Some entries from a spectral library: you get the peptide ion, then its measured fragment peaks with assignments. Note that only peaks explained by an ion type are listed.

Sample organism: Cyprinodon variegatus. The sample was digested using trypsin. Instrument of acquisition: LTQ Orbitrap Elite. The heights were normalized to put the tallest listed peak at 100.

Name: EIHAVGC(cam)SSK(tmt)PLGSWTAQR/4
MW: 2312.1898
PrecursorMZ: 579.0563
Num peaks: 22
110.07 40 H immonium
133.04 9 C(cam) immonium
175.12 18 y(1)+
230.17 100 cleaved tag
286.15 9 y(2)-NH3+
303.18 5 y(2)+
357.19 4 y(3)-NH3+
362.18 21 b(3)-H2O+
374.21 17 y(3)+
380.19 46 b(3)+
423.24 5 a(4)+
433.22 16 b(4)-H2O+
451.23 25 b(4)+
475.26 35 y(4)+
532.29 7 b(5)-H2O+
550.30 11 b(5)+
644.32 4 y(5)-NH3+
661.34 9 y(5)+
748.37 5 y(6)+
805.39 36 y(7)+
918.48 12 y(8)+
1015.53 18 y(9)+
Posterior probability: 99%

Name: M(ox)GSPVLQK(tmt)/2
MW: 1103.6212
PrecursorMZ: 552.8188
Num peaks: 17
141.07 31 b(2)-CH4SO+
177.07 7 a(2)+
205.06 91 b(2)+
228.10 28 b(3)-CH4SO+
230.17 100 cleaved tag
266.15 6 SPV-H2O internal
274.09 11 b(3)-H2O+
284.16 4 SPV internal
292.10 21 b(3)+
310.21 6 PVL internal
376.28 71 y(1)+
486.32 4 y(2)-H2O+
487.31 14 y(2)-NH3+
504.33 59 y(2)+
617.42 83 y(3)+
716.49 23 y(4)+
813.54 31 y(5)+
Posterior probability: 99%